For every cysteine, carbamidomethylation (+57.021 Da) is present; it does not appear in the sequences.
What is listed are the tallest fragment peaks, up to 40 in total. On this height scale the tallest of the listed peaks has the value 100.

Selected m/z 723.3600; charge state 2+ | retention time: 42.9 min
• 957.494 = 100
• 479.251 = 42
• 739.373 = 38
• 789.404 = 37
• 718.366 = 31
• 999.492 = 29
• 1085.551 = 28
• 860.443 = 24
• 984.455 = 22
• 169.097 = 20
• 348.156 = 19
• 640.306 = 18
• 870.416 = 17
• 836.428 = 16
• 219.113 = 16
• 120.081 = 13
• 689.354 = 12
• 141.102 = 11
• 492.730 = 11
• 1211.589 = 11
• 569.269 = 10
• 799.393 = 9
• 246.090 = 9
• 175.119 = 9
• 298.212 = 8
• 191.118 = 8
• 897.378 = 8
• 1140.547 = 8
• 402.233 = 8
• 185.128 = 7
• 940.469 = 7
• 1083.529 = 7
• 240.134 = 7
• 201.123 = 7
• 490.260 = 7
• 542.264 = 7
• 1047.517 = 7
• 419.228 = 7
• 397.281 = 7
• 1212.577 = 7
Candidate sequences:
1. M(ox)NVGAPAAGMNAAVR, probability 0.90
PTMs: oxidation on M1
Protein match: ATP-dependent 6-phosphofructokinase, muscle type (PFKM, P08237)
Protein positions: 406-420
Precursor neutral mass: 1444.705 Da
Marked peaks:
141.102,internal AP-CO
169.097,internal AP
175.119,y1
240.134,internal APA
246.090,internal MN
479.251,y10²⁺
718.366,y7
789.404,y8
860.443,y9
940.469,y10-NH3
957.494,y10
1085.551,y12

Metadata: Material from Homo sapiens was analysed. The fragmentation method was HCD.